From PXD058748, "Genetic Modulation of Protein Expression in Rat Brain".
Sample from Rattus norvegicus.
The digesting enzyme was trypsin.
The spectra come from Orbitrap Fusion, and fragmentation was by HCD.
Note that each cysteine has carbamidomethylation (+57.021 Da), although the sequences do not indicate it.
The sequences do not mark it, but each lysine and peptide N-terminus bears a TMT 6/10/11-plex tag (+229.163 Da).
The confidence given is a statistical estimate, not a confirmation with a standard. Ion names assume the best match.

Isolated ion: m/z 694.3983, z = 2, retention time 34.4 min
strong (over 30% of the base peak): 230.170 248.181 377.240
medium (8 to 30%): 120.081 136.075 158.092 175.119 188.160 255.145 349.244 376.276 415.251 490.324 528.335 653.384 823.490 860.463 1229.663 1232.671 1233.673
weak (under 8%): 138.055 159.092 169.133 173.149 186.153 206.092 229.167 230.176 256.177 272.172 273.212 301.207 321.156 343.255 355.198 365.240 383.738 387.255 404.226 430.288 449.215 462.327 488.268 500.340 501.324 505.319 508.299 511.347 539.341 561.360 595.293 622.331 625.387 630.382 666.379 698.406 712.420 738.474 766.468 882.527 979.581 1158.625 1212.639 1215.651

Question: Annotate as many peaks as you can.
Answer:
- 120.081: imm F
- 158.092: y1-NH3
- 175.119: y1
- 230.170: cleaved tag
- 255.145: y2-NH3
- 272.172: y2
- 273.212: a1
- 301.207: b1
- 355.198: int. PSVA
- 387.255: a2
- 415.251: b2
- 500.340: a3
- 528.335: b3
- 625.387: b4
- 712.420: b5
- 860.463: y8
- 882.527: b7

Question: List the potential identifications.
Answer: ANIPSVAFSPR [99%]

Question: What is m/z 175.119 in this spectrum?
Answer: The peak at m/z 175.119 comes from y1, that is, the last residue (R), charge 1+.

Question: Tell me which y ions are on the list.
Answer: y1, y2 and y8.

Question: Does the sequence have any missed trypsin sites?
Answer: There are none.

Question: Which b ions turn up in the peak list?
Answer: b1, b2, b3, b4, b5 and b7.